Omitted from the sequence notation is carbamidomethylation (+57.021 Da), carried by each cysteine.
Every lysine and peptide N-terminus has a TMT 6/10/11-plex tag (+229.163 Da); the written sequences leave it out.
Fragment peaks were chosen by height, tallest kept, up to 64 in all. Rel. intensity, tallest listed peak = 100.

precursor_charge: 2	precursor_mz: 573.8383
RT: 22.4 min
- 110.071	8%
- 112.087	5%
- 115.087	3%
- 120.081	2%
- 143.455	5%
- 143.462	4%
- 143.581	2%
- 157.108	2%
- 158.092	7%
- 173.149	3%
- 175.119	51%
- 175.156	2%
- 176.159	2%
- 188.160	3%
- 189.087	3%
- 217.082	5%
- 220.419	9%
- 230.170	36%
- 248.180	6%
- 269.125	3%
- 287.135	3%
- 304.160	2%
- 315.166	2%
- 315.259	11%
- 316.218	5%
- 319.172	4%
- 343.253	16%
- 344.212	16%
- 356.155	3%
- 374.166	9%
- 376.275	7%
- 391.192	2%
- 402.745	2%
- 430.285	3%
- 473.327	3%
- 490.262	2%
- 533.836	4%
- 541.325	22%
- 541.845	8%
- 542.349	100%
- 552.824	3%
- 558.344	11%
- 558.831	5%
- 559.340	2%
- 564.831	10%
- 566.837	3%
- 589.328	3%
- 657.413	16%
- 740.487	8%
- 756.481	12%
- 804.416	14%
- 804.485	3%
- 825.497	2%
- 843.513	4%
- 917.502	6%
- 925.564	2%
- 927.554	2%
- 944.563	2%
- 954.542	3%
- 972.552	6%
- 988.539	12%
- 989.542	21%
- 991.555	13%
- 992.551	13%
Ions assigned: 112.09 is R-NH3 immonium | 157.11 is y_1-H2O | 158.09 is y_1-NH3 | 175.12 is y_1 | 230.17 is whole tag | 287.14 is y_2-NH3 | 304.16 is y_2 | 315.17 is internal SQV | 315.26 is a_1 | 343.25 is b_1 | 374.17 is y_3-NH3 | 391.19 is y_3 | 430.29 is b_2 | 490.26 is y_4 | 558.34 is b_3 | 564.83 is precursor-H2O 2+ | 589.33 is y_5 | 657.41 is b_4 | 756.48 is b_5 | 804.42 is y_7 | 825.50 is b_6-H2O | 843.51 is b_6 | 944.56 is a_7 | 954.54 is b_7-H2O | 972.55 is b_7
Leading candidate: ISQVVSER (confidence 0.99)
Monoisotopic mass: 1145.6607 Da; Mass error: +1.2 ppm; Share of listed intensity explained: 42%; Bond coverage: 7 of 7; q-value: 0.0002; Order not shown by the fragments: none

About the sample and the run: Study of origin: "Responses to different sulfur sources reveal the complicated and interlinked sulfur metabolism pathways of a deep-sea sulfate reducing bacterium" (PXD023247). In terms of species, the sample is from Oceanidesulfovibrio marinus. Experimental condition: run type: fraction series; strain: CS1; material: cells. enzyme=trypsin. Instrument: Q Exactive Plus; fragmentation: HCD.